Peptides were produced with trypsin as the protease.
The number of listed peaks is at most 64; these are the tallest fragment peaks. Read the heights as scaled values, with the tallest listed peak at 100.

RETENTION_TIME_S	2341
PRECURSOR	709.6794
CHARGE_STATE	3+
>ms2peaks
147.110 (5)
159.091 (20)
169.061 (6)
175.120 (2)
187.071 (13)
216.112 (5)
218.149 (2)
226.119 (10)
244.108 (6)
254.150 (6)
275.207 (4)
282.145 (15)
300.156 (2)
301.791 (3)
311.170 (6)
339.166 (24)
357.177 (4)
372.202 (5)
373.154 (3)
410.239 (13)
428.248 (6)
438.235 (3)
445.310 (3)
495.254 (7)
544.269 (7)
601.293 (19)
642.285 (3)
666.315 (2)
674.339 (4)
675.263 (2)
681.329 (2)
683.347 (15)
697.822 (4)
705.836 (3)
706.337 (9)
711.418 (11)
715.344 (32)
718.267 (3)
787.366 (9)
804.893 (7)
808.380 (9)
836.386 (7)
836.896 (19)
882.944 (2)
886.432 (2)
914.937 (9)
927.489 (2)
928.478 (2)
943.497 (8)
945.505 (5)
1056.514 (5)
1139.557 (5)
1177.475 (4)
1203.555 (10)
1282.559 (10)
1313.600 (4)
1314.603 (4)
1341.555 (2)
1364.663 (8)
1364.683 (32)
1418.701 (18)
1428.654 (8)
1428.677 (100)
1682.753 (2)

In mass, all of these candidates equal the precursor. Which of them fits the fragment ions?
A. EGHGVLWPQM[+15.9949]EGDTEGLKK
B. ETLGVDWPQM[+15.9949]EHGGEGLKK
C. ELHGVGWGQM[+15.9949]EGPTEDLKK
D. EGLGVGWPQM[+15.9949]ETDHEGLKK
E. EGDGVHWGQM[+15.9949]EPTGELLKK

The peptide is EGLGVGWPQM[+15.9949]ETDHEGLKK (D). Matched b and y ions: 4 for A, 3 for B, 3 for C, 13 for D and 3 for E.

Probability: 99%
Annotated peaks:
- y1 +K, 147.110
- y2 +K, 275.207
- y4 +GL, 445.310
- y6 +HE, 711.418
- y8 +TD, 927.489
- y9 +E, 1056.514
- y10 +M[+15.9949], 1203.555
- y11(2+) +Q, 666.315
- y12 +P, 1428.677
- y14(2+) +GW, 836.386
- b2 +EG, 187.071
- b3 +L, 300.156
- b4 +G, 357.177
- y11-18, 1313.600
- y11-17, 1314.603
- y12-64, 1364.683
- y12-18(2+), 705.836
- y12-17(2+), 706.337
- b2-18, 169.061
- b3-18, 282.145
- b4-18, 339.166
- b5-18, 438.235
- b6-18, 495.254
- b7-18, 681.329
- internal GW-28, 216.112
- internal PQ, 226.119
- internal GW, 244.108
- internal PQM[+15.9949], 373.154
- internal EGLK, 428.248
- internal PQM[+15.9949]ETD, 718.267
- W immonium, 159.091